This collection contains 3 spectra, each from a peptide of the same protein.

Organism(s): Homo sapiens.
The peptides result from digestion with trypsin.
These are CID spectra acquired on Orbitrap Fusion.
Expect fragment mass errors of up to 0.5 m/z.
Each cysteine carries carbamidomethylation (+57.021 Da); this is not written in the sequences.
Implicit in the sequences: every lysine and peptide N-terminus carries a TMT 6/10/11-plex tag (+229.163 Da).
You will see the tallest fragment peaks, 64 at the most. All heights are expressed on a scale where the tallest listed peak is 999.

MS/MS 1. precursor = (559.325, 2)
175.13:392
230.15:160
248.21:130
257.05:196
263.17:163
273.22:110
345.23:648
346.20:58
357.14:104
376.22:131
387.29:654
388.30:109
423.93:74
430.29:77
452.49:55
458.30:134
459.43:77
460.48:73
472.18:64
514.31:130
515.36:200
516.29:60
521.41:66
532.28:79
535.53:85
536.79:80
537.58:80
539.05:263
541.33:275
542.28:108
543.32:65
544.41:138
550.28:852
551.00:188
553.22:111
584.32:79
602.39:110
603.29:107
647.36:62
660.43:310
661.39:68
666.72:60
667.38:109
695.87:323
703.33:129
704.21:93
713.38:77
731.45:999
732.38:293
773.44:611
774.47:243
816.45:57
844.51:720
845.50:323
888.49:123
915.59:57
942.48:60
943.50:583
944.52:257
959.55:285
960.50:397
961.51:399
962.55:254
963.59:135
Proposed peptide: DLGSELVR
Probability: 0.99
Could also be: none in contention
Matched peaks:
m/z 175.13: y1
m/z 345.23: b1
m/z 387.29: y3
m/z 388.30: y3 isotope
m/z 430.29: a2
m/z 458.30: b2
m/z 515.36: b3
m/z 550.28: p-H2O++
m/z 584.32: b4-H2O
m/z 602.39: b4
m/z 660.43: y6
m/z 661.39: y6 isotope
m/z 713.38: b5-H2O
m/z 731.45: b5
m/z 732.38: b5 isotope
m/z 773.44: y7
m/z 774.47: y7 isotope
m/z 816.45: a6
m/z 844.51: b6
m/z 845.50: b6 isotope
m/z 915.59: a7
m/z 943.50: b7
m/z 944.52: b7 isotope

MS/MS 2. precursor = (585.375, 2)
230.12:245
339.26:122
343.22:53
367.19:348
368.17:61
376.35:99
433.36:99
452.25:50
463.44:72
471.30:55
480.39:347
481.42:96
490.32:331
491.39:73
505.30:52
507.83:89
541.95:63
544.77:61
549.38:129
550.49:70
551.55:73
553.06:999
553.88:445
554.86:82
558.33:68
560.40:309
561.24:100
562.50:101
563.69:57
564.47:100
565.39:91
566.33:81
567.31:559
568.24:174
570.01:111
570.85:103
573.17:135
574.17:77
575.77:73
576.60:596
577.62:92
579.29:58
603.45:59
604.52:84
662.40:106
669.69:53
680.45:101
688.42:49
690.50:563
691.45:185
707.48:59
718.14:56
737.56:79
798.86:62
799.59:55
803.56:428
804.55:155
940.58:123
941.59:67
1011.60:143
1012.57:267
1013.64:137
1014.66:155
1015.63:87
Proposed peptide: HISIGGK
Probability: 0.99
Could also be: none in contention
Matched peaks:
m/z 339.26: a1
m/z 367.19: b1
m/z 368.17: b1 isotope
m/z 376.35: y1
m/z 433.36: y2
m/z 452.25: a2
m/z 480.39: b2
m/z 481.42: b2 isotope
m/z 490.32: y3
m/z 491.39: y3 isotope
m/z 549.38: b3-H2O
m/z 567.31: b3
m/z 568.24: b3 isotope
m/z 576.60: p-H2O++
m/z 603.45: y4
m/z 662.40: b4-H2O
m/z 680.45: b4
m/z 690.50: y5
m/z 691.45: y5 isotope
m/z 737.56: b5
m/z 803.56: y6
m/z 804.55: y6 isotope

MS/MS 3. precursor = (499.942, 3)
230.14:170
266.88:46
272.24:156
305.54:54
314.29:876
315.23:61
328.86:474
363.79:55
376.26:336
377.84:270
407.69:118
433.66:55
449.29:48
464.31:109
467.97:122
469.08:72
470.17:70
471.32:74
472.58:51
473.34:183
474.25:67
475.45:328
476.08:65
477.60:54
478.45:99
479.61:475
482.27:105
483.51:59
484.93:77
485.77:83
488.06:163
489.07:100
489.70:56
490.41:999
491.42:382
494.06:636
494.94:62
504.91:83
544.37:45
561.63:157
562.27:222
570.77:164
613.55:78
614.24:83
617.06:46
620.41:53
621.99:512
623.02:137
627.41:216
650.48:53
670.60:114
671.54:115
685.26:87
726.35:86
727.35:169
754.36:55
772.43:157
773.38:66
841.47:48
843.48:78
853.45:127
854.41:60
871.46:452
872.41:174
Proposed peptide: EYYSVHNK
Probability: 0.99
Could also be: none in contention
Matched peaks:
m/z 314.29: y3++
m/z 363.79: y4++
m/z 376.26: y1
m/z 377.84: b4-H2O++
m/z 407.69: y5++
m/z 473.34: y2-NH3
m/z 474.25: y2-NH3 isotope
m/z 490.41: y2
m/z 491.42: y2 isotope
m/z 494.06: p-H2O+++
m/z 504.91: b6++
m/z 562.27: b7++
m/z 570.77: y7++
m/z 627.41: y3
m/z 685.26: b3
m/z 726.35: y4
m/z 754.36: b4-H2O
m/z 772.43: b4
m/z 773.38: b4 isotope
m/z 853.45: b5-H2O
m/z 854.41: b5-H2O isotope
m/z 871.46: b5
m/z 872.41: b5 isotope

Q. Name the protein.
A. Hepatocyte growth factor receptor (MET, P08581).

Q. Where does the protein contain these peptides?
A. HISIGGK (689-695), DLGSELVR (963-970), EYYSVHNK (1233-1240).

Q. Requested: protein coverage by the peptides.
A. 23 of 1390 residues covered (2%).